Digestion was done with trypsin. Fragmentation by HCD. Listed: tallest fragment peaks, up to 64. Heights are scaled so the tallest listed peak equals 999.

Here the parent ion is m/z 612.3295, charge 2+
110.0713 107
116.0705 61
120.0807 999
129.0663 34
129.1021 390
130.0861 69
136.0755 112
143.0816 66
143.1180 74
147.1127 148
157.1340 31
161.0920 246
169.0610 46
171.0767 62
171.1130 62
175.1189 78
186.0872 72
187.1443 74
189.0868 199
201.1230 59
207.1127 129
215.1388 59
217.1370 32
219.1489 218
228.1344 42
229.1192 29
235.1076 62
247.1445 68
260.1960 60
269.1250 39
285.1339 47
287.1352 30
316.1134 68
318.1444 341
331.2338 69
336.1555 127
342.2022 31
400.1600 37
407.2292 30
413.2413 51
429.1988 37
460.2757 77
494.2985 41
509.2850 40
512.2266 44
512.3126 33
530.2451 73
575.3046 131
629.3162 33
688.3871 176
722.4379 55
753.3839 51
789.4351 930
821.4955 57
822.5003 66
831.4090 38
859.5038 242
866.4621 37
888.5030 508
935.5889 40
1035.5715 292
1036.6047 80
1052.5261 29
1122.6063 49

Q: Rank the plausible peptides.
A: TSFVTLDEAIK
ID confidence: 99%

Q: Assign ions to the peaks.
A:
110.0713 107 ?
116.0705 61 ?
120.0807 999 imm(F)
129.0663 34 ?
129.1021 390 y1-H2O
130.0861 69 y1-NH3
136.0755 112 ?
143.0816 66 ?
143.1180 74 ?
147.1127 148 y1
157.1340 31 ?
161.0920 246 a2
169.0610 46 ?
171.0767 62 b2-H2O
171.1130 62 ?
175.1189 78 ?
186.0872 72 ?
187.1443 74 internal-TL-CO
189.0868 199 b2
201.1230 59 internal-VT
207.1127 129 internal-SF-CO
215.1388 59 internal-TL
217.1370 32 ?
219.1489 218 internal-FV-CO
228.1344 42 ?
229.1192 29 internal-LD
235.1076 62 internal-SF
247.1445 68 internal-FV
260.1960 60 y2
269.1250 39 ?
285.1339 47 ?
287.1352 30 ?
316.1134 68 internal-DEA
318.1444 341 b3-H2O
331.2338 69 y3
336.1555 127 b3
342.2022 31 ?
400.1600 37 ?
407.2292 30 ?
413.2413 51 ?
429.1988 37 internal-LDEA
460.2757 77 y4
494.2985 41 ?
509.2850 40 y9-H2O++
512.2266 44 ?
512.3126 33 ?
530.2451 73 ?
575.3046 131 y5
629.3162 33 ?
688.3871 176 y6
722.4379 55 ?
753.3839 51 ?
789.4351 930 y7
821.4955 57 ?
822.5003 66 ?
831.4090 38 ?
859.5038 242 ?
866.4621 37 ?
888.5030 508 y8
935.5889 40 ?
1035.5715 292 y9
1036.6047 80 ?
1052.5261 29 ?
1122.6063 49 y10

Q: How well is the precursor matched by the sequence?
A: The theoretical m/z is 612.3295, which gives an error of -0.1 ppm.

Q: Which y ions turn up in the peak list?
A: y1, y2, y3, y4, y5, y6, y7, y8, y9 and y10.

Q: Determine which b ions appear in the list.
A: b2 and b3.